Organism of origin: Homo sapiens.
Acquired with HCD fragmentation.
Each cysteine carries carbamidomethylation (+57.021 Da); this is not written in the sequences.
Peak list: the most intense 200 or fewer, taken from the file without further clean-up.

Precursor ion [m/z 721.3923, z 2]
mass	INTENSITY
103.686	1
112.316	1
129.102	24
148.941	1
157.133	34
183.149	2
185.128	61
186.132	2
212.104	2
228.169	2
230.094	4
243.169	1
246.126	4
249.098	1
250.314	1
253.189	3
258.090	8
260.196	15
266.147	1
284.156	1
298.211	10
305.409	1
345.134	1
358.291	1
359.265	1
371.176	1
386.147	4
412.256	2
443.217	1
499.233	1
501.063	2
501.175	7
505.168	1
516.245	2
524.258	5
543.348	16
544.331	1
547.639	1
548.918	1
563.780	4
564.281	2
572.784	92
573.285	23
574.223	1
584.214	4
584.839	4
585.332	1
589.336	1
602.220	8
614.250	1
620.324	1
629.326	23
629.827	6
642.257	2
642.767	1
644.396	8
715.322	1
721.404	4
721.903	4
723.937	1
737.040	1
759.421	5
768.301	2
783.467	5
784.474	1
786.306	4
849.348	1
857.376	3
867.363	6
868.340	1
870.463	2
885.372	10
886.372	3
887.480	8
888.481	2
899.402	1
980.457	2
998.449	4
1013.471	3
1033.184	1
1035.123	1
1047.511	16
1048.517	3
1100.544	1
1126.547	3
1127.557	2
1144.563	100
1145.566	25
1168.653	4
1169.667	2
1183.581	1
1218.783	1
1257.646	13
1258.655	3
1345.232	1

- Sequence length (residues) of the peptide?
  Peptide length = 13 residues.

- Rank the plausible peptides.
  AILPCQDTPSVKL
P(correct): 0.99
Alternative assignments: -

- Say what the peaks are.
  260.196 -> y2, 359.265 -> y3, 543.348 -> y5, 644.396 -> y6, 759.421 -> y7, 887.480 -> y8, 1047.511 -> y9, 524.258 -> y9++, 1144.563 -> y10, 572.784 -> y10++, 1257.646 -> y11, 629.326 -> y11++, 185.128 -> b2, 298.211 -> b3, 243.169 -> y2-NH3, 1126.547 -> y10-H2O, 563.780 -> y10-H2O++, 620.324 -> y11-H2O++, 157.133 -> a2, 228.169 -> internal-VK, 230.094 -> internal-PC-CO, 258.090 -> internal-PC, 371.176 -> internal-LPC, 386.147 -> internal-PCQ, 412.256 -> internal-PSVK, 499.233 -> internal-LPCQ, 501.175 -> internal-PCQD, 505.168 -> internal-CQDT, 602.220 -> internal-PCQDT, 186.132 -> b2 iso1, 564.281 -> y10-H2O++ iso1, 573.285 -> y10++ iso1, 629.827 -> y11++ iso1, 888.481 -> y8 iso1, 1048.517 -> y9 iso1, 1127.557 -> y10-H2O iso1, 1145.566 -> y10 iso1, 1258.655 -> y11 iso1